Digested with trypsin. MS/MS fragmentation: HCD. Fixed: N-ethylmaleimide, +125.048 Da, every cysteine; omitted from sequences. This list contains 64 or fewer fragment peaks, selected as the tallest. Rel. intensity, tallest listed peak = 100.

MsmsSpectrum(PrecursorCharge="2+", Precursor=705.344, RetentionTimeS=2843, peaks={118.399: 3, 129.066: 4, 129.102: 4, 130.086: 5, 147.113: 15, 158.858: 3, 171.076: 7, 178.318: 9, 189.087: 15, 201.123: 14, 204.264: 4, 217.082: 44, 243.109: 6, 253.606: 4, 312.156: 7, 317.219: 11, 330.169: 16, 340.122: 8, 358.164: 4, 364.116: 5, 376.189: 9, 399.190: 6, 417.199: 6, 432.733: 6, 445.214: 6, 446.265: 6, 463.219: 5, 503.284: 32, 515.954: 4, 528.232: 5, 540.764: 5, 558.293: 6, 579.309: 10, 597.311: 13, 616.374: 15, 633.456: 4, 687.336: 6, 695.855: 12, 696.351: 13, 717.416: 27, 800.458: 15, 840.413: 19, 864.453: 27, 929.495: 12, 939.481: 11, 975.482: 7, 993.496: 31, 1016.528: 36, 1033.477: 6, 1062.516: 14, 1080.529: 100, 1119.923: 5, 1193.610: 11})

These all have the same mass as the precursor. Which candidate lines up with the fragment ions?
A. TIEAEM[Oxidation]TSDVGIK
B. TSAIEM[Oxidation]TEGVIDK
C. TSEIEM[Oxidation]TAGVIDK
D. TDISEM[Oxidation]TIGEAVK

Option: D; peptide: TDISEM[Oxidation]TIGEAVK. In terms of matched b and y ions, the counts are 2 for A, 2 for B, 2 for C and 16 for D.

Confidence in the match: 99%
Ions assigned: 147.113 is y1; 317.219 is y3; 446.265 is y4; 503.284 is y5; 616.374 is y6; 717.416 is y7; 864.453 is y8; 432.733 is y8 2+; 993.496 is y9; 1080.529 is y10; 540.764 is y10 2+; 1193.610 is y11; 597.311 is y11 2+; 217.082 is b2; 330.169 is b3; 417.199 is b4; 129.102 is y1-H2O; 130.086 is y1-NH3; 800.458 is y8-CH4SO; 929.495 is y9-CH4SO; 975.482 is y9-H2O; 1016.528 is y10-CH4SO; 1062.516 is y10-H2O; 312.156 is b3-H2O; 399.190 is b4-H2O; 528.232 is b5-H2O; 189.087 is a2; 201.123 is internal-IS; 364.116 is internal-SEM[Oxidation]